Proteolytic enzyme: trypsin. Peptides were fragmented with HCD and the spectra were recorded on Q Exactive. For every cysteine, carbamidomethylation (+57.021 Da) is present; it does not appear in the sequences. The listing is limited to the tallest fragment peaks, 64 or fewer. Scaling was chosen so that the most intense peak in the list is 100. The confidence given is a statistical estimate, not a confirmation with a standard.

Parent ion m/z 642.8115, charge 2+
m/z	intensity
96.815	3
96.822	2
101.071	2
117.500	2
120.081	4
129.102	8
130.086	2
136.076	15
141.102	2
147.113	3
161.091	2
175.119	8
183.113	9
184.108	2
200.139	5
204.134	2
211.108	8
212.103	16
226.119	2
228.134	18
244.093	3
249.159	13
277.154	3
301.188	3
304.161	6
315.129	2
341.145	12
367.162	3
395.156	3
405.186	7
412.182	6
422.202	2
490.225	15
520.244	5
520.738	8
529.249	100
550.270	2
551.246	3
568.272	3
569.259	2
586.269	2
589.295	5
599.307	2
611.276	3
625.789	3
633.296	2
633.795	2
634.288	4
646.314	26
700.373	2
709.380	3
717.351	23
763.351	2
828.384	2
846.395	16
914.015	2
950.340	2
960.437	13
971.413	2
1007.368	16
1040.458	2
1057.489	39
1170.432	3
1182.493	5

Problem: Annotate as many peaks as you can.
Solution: 175.119 -> y1 +R, 304.161 -> y2 +E, 490.225 -> y4 +GE, 589.295 -> y5 +V, 646.314 -> y6 +G, 717.351 -> y7 +A, 846.395 -> y8 +E, 960.437 -> y9 +N, 1057.489 -> y10 +P, 529.249 -> y10^2, 586.269 -> y11^2 +N, 228.134 -> b2 +LN, 568.272 -> b5 +PNE, 828.384 -> y8-H2O, 1040.458 -> y10-NH3, 520.244 -> y10-H2O^2, 520.738 -> y10-NH3^2, 211.108 -> b2-NH3, 422.202 -> b4-NH3, 551.246 -> b5-NH3, 200.139 -> a2, 184.108 -> internal-NP-CO, 212.103 -> internal-NP, 244.093 -> internal-NE, 315.129 -> internal-NEA, 341.145 -> internal-PNE, 412.182 -> internal-PNEA

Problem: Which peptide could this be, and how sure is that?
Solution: LNPNEAGVGEER
Assignment confidence: near certain

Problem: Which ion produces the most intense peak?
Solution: At m/z 529.249 the ion is y10^2, which denotes the last 10 residues (PNEAGVGEER), charge 2+.

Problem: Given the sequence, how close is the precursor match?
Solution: The calculated m/z comes out at 642.8126, for an error of -1.7 ppm.

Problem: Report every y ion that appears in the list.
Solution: y1, y2, y4, y5, y6, y7, y8, y9, y10 and y11.